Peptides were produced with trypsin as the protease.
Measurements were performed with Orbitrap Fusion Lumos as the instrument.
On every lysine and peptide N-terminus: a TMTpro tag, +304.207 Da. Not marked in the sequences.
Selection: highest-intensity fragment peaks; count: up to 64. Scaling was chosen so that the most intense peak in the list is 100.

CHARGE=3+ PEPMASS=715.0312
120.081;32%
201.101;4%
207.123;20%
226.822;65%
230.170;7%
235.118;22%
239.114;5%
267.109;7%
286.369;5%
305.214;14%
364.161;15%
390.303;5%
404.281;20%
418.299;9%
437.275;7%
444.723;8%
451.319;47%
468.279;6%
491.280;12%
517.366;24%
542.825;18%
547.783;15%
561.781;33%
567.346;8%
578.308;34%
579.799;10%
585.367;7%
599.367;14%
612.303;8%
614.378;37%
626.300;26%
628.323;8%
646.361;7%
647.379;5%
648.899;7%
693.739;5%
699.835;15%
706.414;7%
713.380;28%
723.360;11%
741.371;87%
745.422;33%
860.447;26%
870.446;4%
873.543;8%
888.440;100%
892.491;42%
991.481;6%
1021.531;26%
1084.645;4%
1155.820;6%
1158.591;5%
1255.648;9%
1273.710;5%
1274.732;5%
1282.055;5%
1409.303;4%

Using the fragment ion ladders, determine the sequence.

For precursor m/z 715.0312 and charge 3+: neutral mass 2142.072 Da.

y ions, from the C-terminus, starting at water plus a proton (19.018):
y1 451.319: +432.301 = K(+304.21)
y2 614.378: +163.059 = Y
y3 745.422: +131.044 = M
y4 892.491: +147.069 = F
y5 1021.531: +129.040 = E
y6 1158.591: +137.060 = H
y7 1255.648: +97.057 = P
Spacing between the final y ion and MH+: 887.43 = an unassigned stretch

b ladder from the N-terminus, baseline proton = 1.007:
b 491.280: +490.273 = a mass that would fit W, or A + D, or E + G, after taking off the terminal +304.21
b 578.308: +87.028 = S
b 741.371: +163.063 = Y
b 888.440: +147.069 = F

These singly charged ions give only part of the sequence: <gap 490.273>SYFPHEFMYK.

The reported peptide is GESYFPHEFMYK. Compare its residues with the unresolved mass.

[+304.2071]-GE accounts for the 490.273 gap (calc. 490.271).
Total: 2142.074 Da calculated, 2142.072 Da from the precursor.

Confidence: 0.99
Assignments:
120.081: Imm-F
207.123: internal-PH-CO
235.118: internal-PH
239.114: internal-HE-CO
267.109: internal-HE
305.214: cleaved tag
364.161: internal-PHE
451.319: y1
491.280: b2
561.781: b7++
578.308: b3
579.799: y6++
614.378: y2
626.300: b8++
628.323: y7++
699.835: b9++
713.380: a4
723.360: b4-H2O
741.371: b4
745.422: y3
860.447: a5
888.440: b5
892.491: y4
1021.531: y5
1158.591: y6
1255.648: y7